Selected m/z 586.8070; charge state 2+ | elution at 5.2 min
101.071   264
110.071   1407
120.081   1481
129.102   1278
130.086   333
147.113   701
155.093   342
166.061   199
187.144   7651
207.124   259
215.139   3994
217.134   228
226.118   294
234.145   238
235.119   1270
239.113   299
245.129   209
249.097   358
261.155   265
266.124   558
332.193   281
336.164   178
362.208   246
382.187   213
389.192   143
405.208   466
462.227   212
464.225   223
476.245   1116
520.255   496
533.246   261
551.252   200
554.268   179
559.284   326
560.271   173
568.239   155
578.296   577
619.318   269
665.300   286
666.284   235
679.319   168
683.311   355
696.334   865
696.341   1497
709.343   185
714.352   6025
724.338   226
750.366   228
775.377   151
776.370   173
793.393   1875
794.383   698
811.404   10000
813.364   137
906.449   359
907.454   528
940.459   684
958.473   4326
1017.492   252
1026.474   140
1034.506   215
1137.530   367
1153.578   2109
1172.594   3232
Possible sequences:
1. TIFPHTAGSNK (confidence 99%)
Modifications: none; Molecular formula: C52H81N15O16; Calculated mass: 1171.5986 Da; Bond coverage: 7 of 10; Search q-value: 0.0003; Neutral mass: 1171.599 Da; Order not shown by the fragments: T1-I2, H5-T6, G8-S9
Matched peaks:
| m/z | ion |
|---|---|
| 110.07 | immonium H |
| 120.08 | immonium F |
| 129.10 | y1-H2O+ |
| 130.09 | y1-NH3+ |
| 147.11 | y1+ |
| 187.14 | a2+ |
| 207.12 | internal-PH-CO |
| 215.14 | b2+ |
| 217.13 | internal-FP-CO |
| 235.12 | internal-PH |
| 239.11 | internal-HT |
| 245.13 | internal-FP |
| 261.16 | y2+ |
| 336.16 | internal-PHT |
| 362.21 | b3+ |
| 382.19 | internal-FPH |
| 405.21 | y4+ |
| 464.23 | internal-PHTAG |
| 476.25 | y5+ |
| 551.25 | internal-PHTAGS |
| 559.28 | y6-H2O+ |
| 560.27 | y6-NH3+ |
| 578.30 | precursor-NH3++ |
| 696.34 | y7-H2O+ |
| 714.35 | y7+ |
| 793.39 | y8-H2O+ |
| 794.38 | y8-NH3+ |
| 811.40 | y8+ |
| 940.46 | y9-H2O+ |
| 958.47 | y9+ |

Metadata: The protein sample was treated with trypsin for digestion. Instrument | Orbitrap Fusion Lumos.